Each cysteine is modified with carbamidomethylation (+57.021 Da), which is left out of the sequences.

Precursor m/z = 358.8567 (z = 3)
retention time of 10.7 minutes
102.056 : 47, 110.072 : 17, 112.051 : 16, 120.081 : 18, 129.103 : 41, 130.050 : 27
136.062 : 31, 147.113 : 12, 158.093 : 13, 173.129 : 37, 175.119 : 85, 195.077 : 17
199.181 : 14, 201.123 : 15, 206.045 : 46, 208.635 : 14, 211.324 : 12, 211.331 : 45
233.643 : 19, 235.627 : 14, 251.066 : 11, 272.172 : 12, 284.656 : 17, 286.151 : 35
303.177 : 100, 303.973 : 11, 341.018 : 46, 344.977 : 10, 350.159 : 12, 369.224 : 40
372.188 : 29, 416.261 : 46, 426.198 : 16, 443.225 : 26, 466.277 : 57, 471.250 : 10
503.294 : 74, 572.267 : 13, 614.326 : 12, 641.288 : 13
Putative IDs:
1. KQDAESLQR (prob. 99%)
Chemical formula: C43H75N15O17
Error: +1.6 ppm
Intensity explained: 52%
Bond coverage: 6 of 8
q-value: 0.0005
Protein's organism: Mus musculus
Order not shown by the fragments: K1-D3
Labelled peaks: 102.056 immonium E; 120.081 b2-H2O^2; 158.093 y1-NH3; 173.129 SL-CO internal; 175.119 y1; 201.123 SL internal; 208.635 y3^2; 286.151 y2-NH3; 303.177 y2; 372.188 b3; 416.261 y3; 426.198 b4-NH3; 443.225 b4; 503.294 y4; 572.267 b5; 614.326 y5-H2O; 641.288 b6-H2O

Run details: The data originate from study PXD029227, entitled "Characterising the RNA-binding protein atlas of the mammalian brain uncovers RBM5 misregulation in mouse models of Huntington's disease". The biological source of the sample is Mus musculus. Experimental condition: material: brain hemisphere dissociated cells; genotype: wild type (R6/2 littermate); treatment: UV cross-linked (254 nm); extract: oligo(dT) pull-down of RNA-bound peptides; method: Q Exactive HF, C18 nanoLC, DDA. Peptides were generated by digestion with trypsin. Ion dissociation was performed by HCD.